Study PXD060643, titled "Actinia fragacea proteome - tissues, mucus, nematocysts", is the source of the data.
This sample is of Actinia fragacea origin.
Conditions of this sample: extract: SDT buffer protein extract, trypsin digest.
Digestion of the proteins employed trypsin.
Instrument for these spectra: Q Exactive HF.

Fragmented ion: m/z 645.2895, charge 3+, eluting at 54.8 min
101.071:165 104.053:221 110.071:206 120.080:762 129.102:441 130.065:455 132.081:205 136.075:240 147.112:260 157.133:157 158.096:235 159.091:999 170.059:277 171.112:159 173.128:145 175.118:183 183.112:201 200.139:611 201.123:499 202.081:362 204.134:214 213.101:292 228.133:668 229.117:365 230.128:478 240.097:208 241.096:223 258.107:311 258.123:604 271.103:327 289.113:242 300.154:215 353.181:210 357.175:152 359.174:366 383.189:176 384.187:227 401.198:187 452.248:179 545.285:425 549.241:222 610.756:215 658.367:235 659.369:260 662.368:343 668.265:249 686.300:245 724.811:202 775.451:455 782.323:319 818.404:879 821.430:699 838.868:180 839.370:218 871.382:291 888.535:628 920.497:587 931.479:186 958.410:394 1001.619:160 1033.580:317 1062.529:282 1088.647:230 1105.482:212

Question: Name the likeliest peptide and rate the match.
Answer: WAIDLDDFSGQHC(+57.02)GQGK
Assignment confidence: firm
Close rivals: nothing close

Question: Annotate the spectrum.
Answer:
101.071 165 imm. Q
104.053 221 unknown
110.071 206 imm. H
120.080 762 imm. F
129.102 441 y(1)-H2O+
130.065 455 unknown
132.081 205 unknown
136.075 240 unknown
147.112 260 y(1)+
157.133 157 unknown
158.096 235 unknown
159.091 999 imm. W
170.059 277 unknown
171.112 159 unknown
173.128 145 unknown
175.118 183 unknown
183.112 201 unknown
200.139 611 unknown
201.123 499 unknown
202.081 362 unknown
204.134 214 y(2)+
213.101 292 unknown
228.133 668 unknown
229.117 365 unknown
230.128 478 a(2)+
240.097 208 unknown
241.096 223 unknown
258.107 311 unknown
258.123 604 b(2)+
271.103 327 unknown
289.113 242 unknown
300.154 215 AID internal
353.181 210 unknown
357.175 152 unknown
359.174 366 unknown
383.189 176 unknown
384.187 227 unknown
401.198 187 unknown
452.248 179 unknown
545.285 425 unknown
549.241 222 y(5)+
610.756 215 y(11)++
658.367 235 unknown
659.369 260 unknown
662.368 343 unknown
668.265 249 y(12)++
686.300 245 y(6)+
724.811 202 y(13)++
775.451 455 unknown
782.323 319 y(14)++
818.404 879 unknown
821.430 699 unknown
838.868 180 y(15)++
839.370 218 y(15)++ isotope
871.382 291 y(8)+
888.535 628 unknown
920.497 587 unknown
931.479 186 unknown
958.410 394 y(9)+
1001.619 160 unknown
1033.580 317 unknown
1062.529 282 unknown
1088.647 230 unknown
1105.482 212 y(10)+